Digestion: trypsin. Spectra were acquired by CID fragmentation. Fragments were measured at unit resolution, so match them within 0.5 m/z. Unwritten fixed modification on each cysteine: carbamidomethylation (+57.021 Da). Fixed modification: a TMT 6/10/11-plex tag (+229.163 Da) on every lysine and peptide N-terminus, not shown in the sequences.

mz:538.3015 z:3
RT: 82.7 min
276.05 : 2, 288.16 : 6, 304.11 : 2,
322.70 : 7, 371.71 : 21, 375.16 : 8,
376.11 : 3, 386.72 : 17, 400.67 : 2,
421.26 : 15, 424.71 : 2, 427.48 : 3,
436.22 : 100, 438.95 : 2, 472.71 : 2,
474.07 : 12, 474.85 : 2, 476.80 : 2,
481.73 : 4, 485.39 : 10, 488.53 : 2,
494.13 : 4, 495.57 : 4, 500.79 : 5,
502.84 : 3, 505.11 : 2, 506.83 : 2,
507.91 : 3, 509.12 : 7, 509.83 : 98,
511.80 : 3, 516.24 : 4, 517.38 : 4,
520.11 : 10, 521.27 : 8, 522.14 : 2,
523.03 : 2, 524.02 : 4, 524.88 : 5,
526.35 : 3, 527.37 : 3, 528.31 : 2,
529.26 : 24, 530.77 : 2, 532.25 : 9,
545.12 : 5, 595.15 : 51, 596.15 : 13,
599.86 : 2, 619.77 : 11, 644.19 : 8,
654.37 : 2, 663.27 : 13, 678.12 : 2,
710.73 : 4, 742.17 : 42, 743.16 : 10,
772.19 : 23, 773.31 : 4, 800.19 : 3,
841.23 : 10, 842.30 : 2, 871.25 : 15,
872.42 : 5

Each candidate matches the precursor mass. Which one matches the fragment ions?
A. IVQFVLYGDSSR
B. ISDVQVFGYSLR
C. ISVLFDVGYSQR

B, which is ISDVQVFGYSLR.

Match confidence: 0.99
Identified fragments:
* 288.16 = y2
* 371.71 = y6++
* 375.16 = y3
* 386.72 = b5++
* 421.26 = y7++
* 436.22 = b6++
* 485.39 = y8++
* 509.83 = b7++
* 520.11 = y4-H2O
* 529.26 = b8-H2O++
* 532.25 = precursor-H2O+++
* 545.12 = b3
* 595.15 = y5
* 596.15 = y5 iso1
* 619.77 = b9++
* 644.19 = b4
* 663.27 = b10++
* 742.17 = y6
* 743.16 = y6 iso1
* 772.19 = b5
* 773.31 = b5 iso1
* 841.23 = y7
* 842.30 = y7 iso1
* 871.25 = b6
* 872.42 = b6 iso1